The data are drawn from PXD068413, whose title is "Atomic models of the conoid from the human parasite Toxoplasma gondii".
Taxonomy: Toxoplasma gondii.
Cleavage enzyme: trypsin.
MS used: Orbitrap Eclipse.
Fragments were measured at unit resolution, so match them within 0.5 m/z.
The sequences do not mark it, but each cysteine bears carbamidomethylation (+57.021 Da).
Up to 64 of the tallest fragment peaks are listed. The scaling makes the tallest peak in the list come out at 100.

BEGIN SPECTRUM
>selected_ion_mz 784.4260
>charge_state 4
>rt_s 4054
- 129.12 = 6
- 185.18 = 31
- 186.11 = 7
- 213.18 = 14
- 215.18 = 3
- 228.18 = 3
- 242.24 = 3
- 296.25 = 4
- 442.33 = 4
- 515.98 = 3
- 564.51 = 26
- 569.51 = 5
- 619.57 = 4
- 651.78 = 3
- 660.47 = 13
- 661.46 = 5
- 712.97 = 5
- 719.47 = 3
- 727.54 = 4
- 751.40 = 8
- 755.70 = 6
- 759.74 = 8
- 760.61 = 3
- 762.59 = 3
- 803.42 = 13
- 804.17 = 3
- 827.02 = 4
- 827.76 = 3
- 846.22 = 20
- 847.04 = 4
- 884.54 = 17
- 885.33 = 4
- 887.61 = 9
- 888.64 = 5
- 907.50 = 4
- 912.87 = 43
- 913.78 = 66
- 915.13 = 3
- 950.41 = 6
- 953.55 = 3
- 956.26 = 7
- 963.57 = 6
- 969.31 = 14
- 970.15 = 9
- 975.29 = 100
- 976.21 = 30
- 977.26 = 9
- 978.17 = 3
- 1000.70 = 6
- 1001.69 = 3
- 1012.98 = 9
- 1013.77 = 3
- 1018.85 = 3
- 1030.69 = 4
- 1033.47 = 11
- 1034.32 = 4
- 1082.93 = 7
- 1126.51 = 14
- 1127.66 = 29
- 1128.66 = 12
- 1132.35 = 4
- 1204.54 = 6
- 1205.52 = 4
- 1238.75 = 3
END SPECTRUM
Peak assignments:
* 185.18 = a2+
* 213.18 = b2+
* 242.24 = a3+
* 569.51 = y10++
* 660.47 = y6+
* 661.46 = y6+ isotope
* 751.40 = y21+++
* 803.42 = y23+++
* 846.22 = y25+++
* 884.54 = b10+
* 887.61 = y8+
* 888.64 = y8+ isotope
* 912.87 = y17++
* 953.55 = b11-H2O+
* 969.31 = y29-H2O+++ or y29-NH3+++
* 975.29 = y29+++
* 1000.70 = y9+
* 1001.69 = y9+ isotope
* 1012.98 = y30+++
* 1033.47 = y19++
* 1082.93 = y20++
* 1126.51 = y21++
* 1238.75 = y11+
Candidates:
- VLGQSDGAGVSVLKPSTQATTHLQVPSSLTR: 0.99
Mods: none; Elemental formula: C134H228N40O46; Theoretical neutral mass: 3133.6731 Da; Mass error: +0.6 ppm; Share of listed intensity explained: 53%; Species: Toxoplasma gondii; Stretches of unproven order: G3-D6, G7-A8, G9-V10, L13-K14, P15-T20, Q24-V25, P26-R31